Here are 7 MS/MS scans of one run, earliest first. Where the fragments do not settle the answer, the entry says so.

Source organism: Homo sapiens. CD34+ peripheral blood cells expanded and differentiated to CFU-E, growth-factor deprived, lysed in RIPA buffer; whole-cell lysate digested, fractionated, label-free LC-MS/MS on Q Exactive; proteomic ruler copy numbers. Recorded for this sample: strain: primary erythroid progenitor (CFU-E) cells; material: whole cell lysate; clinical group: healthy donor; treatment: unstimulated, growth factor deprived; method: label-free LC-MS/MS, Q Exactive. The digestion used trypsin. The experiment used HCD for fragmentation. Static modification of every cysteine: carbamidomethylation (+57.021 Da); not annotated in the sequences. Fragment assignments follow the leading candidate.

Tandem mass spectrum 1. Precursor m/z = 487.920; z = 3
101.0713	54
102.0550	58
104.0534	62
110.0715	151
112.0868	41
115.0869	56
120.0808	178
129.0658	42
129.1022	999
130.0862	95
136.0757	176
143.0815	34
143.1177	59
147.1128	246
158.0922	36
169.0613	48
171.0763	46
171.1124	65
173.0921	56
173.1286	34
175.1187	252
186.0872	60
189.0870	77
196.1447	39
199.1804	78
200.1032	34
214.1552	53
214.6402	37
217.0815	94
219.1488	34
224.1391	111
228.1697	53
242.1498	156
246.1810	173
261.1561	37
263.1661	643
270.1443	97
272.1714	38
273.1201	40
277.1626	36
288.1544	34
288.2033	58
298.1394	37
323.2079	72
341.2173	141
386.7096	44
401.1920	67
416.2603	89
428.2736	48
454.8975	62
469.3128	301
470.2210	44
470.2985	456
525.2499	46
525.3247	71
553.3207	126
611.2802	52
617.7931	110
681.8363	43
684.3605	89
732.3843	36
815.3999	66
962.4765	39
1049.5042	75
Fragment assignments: 175.12 -> y1, 288.20 -> y2, 416.26 -> y3, 553.32 -> y4, 277.16 -> y4++, 684.36 -> y5, 815.40 -> y6, 962.48 -> y7, 1049.50 -> y8, 525.25 -> y8++, 617.79 -> y10++, 681.84 -> y11++, 454.90 -> y11+++, 228.17 -> b2, 158.09 -> y1-NH3, 273.12 -> internal GQS, 101.07 -> immonium Q, 104.05 -> immonium M, 110.07 -> immonium H, 112.09 -> immonium R-NH3, 120.08 -> immonium F
Potential peptides:
1) VKGQSFMMHQIR 99%
Calculated monoisotopic mass: 1460.7381 Da
Bond coverage: 10 of 11
Taxon: Homo sapiens

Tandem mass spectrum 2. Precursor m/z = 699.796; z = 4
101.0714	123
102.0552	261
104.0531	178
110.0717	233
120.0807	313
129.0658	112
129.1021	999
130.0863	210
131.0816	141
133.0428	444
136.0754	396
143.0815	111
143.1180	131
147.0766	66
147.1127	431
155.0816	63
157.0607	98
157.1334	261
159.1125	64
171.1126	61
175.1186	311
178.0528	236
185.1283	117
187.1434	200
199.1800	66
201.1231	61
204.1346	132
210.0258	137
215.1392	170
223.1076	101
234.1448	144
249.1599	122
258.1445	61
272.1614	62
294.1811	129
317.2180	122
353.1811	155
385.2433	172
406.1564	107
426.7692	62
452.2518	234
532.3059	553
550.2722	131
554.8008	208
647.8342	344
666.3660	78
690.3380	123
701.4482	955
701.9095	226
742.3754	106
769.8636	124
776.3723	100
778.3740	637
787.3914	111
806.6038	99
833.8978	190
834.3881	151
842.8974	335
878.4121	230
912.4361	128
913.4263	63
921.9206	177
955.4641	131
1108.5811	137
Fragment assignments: 147.11 -> y1, 294.18 -> y2, 452.25 -> y4, 554.80 -> y11++, 647.83 -> y13++, 778.37 -> y15++, 842.90 -> y16++, 878.41 -> y17++, 921.92 -> y18++, 129.10 -> y1-H2O, 130.09 -> y1-NH3, 769.86 -> y15-NH3++, 833.90 -> y16-H2O++, 834.39 -> y16-NH3++, 913.43 -> y18-NH3++, 258.14 -> internal VGT, 102.06 -> immonium E, 104.05 -> immonium M, 120.08 -> immonium F, 133.04 -> immonium C(cam)
Potential peptides:
1) MKDCSN[Deamidated]GCSAECTGEGGSKEVVGTFK 90%
Calculated monoisotopic mass: 2795.1507 Da
Bond coverage: 9 of 25
Taxon: Homo sapiens

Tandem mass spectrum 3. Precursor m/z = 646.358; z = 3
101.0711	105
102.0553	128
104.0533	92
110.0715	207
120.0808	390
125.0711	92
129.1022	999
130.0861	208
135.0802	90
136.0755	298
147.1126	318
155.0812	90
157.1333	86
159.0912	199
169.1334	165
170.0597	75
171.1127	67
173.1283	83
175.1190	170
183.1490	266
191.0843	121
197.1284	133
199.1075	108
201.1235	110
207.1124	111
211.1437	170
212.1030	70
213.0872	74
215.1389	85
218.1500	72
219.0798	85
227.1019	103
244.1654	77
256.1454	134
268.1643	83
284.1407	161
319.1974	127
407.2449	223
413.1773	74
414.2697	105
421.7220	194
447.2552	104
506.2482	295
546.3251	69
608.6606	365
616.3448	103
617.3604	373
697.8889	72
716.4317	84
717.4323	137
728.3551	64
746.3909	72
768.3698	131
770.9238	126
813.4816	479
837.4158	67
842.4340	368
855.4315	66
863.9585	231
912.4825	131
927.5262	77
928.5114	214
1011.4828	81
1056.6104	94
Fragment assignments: 147.11 -> y1, 218.15 -> y2, 319.20 -> y3, 447.26 -> y4, 546.33 -> y5, 617.36 -> y6, 716.43 -> y7, 813.48 -> y8, 407.24 -> y8++, 928.51 -> y9, 1056.61 -> y10, 770.92 -> y14++, 863.96 -> y15++, 912.48 -> y16++, 608.66 -> y16+++, 211.14 -> b2, 768.37 -> b6, 129.10 -> y1-H2O, 130.09 -> y1-NH3, 201.12 -> y2-NH3, 697.89 -> y13-NH3++, 183.15 -> a2, 268.16 -> internal PVA, 101.07 -> immonium Q, 102.06 -> immonium E, 159.09 -> immonium W
Potential peptides:
1) LPWEQNLKDPVAVQTAK 99%
Calculated monoisotopic mass: 1936.0418 Da
Bond coverage: 14 of 16
Taxon: Homo sapiens

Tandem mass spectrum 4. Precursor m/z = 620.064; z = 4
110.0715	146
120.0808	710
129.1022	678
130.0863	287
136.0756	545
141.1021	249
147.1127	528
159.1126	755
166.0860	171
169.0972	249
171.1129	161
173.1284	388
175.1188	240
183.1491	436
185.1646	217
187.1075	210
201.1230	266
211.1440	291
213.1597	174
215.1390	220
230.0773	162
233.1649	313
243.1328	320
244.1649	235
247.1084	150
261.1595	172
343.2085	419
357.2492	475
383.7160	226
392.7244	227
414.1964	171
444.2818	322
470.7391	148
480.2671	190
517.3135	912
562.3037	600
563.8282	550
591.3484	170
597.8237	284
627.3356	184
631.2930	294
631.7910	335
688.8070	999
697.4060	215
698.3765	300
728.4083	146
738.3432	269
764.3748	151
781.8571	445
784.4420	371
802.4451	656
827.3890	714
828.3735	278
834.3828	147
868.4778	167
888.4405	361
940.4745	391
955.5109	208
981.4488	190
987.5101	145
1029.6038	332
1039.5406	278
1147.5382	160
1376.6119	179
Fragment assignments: 147.11 -> y1, 357.25 -> y3, 444.28 -> y4, 591.35 -> y5, 728.41 -> y6, 888.44 -> y7, 987.51 -> y8, 1147.54 -> y9, 631.29 -> y10++, 1376.61 -> y11, 688.81 -> y11++, 738.34 -> y12++, 781.86 -> y13++, 517.31 -> b5, 802.45 -> b8, 129.10 -> y1-H2O, 130.09 -> y1-NH3, 169.10 -> b2-NH3, 141.10 -> b3-H2O++, 697.41 -> b7-H2O, 784.44 -> b8-H2O, 392.72 -> b8-H2O++, 159.11 -> internal SV-CO, 171.11 -> internal GI, 173.13 -> internal SI-CO, 183.15 -> internal PL-CO, 187.11 -> internal SV, 201.12 -> internal SI, 211.14 -> internal PL, 230.08 -> internal N[Deamidated]N, 110.07 -> immonium H, 120.08 -> immonium F, 631.79 -> y10++ M+1
Potential peptides:
1) KGIAFPTSISVN[Deamidated]NCVCHFSPLK 70%
2) KGIAFPTSISVNN[Deamidated]CVCHFSPLK 25%
Localization is not certain.
Taxon: Homo sapiens

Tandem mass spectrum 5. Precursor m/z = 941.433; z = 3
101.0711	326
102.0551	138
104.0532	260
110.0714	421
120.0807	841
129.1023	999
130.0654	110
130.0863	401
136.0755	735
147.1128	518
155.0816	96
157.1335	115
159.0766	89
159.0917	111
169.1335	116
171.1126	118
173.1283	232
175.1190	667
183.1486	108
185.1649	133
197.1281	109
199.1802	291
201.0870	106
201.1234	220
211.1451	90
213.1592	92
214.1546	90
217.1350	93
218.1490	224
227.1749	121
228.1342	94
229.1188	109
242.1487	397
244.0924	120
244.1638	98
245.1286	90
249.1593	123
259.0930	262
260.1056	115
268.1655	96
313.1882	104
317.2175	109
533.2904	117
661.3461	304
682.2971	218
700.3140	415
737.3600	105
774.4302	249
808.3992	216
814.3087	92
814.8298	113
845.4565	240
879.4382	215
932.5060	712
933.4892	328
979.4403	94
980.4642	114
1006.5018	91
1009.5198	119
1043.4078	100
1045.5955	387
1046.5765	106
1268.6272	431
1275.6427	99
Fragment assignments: 147.11 -> y1, 218.15 -> y2, 317.22 -> y3, 533.29 -> y5, 661.35 -> y6, 774.43 -> y7, 845.46 -> y8, 932.51 -> y9, 1045.60 -> y10, 242.15 -> b2, 313.19 -> b3, 700.31 -> b6, 129.10 -> y1-H2O, 130.09 -> y1-NH3, 201.12 -> y2-NH3, 682.30 -> b6-H2O, 101.07 -> a1, 214.15 -> a2, 102.06 -> immonium E, 104.05 -> immonium M
Potential peptides:
1) QLAEEEPMDTDQGNSMLSAIQSEVAK at M+1 65%
2) QLAEEEPMDTDQGN[Deamidated]SMLSAIQSEVAK 15%
3) QLAEEEPMDTDQ[Deamidated]GNSMLSAIQSEVAK 10%
Taxon: Homo sapiens

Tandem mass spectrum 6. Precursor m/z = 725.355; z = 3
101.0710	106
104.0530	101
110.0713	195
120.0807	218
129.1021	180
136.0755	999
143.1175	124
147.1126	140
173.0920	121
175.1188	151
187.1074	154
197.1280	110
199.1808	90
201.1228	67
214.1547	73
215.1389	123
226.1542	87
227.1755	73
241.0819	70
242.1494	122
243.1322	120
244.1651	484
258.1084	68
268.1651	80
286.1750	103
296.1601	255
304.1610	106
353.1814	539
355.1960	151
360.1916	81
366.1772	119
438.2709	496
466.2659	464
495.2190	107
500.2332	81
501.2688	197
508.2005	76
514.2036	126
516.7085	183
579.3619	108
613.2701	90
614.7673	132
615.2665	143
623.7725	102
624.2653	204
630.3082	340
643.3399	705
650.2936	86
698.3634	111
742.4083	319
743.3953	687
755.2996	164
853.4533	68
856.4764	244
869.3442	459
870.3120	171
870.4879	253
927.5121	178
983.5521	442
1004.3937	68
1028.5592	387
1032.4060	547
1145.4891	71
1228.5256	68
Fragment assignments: 147.11 -> y1, 244.17 -> y2, 501.27 -> y4, 630.31 -> y5, 743.40 -> y6, 856.48 -> y7, 927.51 -> y8, 1028.56 -> y9, 366.18 -> b3, 495.22 -> b4, 624.27 -> b5, 755.30 -> b6, 869.34 -> b7, 1032.41 -> b8, 516.71 -> b8++, 1145.49 -> b9, 623.77 -> b10++, 129.10 -> y1-H2O, 226.15 -> y2-H2O, 355.20 -> y3-NH3, 1228.53 -> b10-H2O, 614.77 -> b10-H2O++, 201.12 -> a2, 173.09 -> internal TA, 197.13 -> internal IT-H2O, 199.18 -> internal II-CO, 215.14 -> internal IT, 227.18 -> internal II, 243.13 -> internal IE, 258.11 -> internal EQ, 268.17 -> internal ITA-H2O, 286.18 -> internal ITA, 500.23 -> internal IEEQ, 101.07 -> immonium Q, 104.05 -> immonium M, 110.07 -> immonium H, 136.08 -> immonium Y, 615.27 -> b10-H2O++ M+1
Potential peptides:
1) DLHEEMNYITAIIEEQPK at M+1 90%
Calculated monoisotopic mass: 2172.0409 Da
Bond coverage: 14 of 17
Taxon: Homo sapiens

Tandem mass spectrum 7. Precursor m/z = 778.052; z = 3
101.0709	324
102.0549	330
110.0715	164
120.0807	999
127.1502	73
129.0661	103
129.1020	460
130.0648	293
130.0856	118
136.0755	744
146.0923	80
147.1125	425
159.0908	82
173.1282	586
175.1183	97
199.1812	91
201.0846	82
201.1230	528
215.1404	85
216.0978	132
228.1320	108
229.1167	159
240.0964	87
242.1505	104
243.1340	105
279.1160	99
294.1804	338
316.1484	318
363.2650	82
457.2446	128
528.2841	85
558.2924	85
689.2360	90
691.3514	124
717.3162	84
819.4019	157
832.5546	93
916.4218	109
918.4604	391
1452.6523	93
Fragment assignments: 147.11 -> y1, 294.18 -> y2, 457.24 -> y3, 528.28 -> y4, 691.35 -> y5, 819.40 -> y6, 918.46 -> y7, 201.12 -> b2, 316.15 -> b3, 129.10 -> y1-H2O, 130.09 -> y1-NH3, 173.13 -> a2, 201.08 -> internal AE, 215.14 -> internal EL-CO, 228.13 -> internal VQ, 229.12 -> internal DL, 242.15 -> internal LQ, 243.13 -> internal EL, 101.07 -> immonium Q, 102.05 -> immonium E, 120.08 -> immonium F, 136.08 -> immonium Y
Potential peptides:
1) TVDLQDAEEAVELVQYAYFK at M+1 90%
Calculated monoisotopic mass: 2330.1318 Da
Bond coverage: 9 of 19
Taxon: Homo sapiens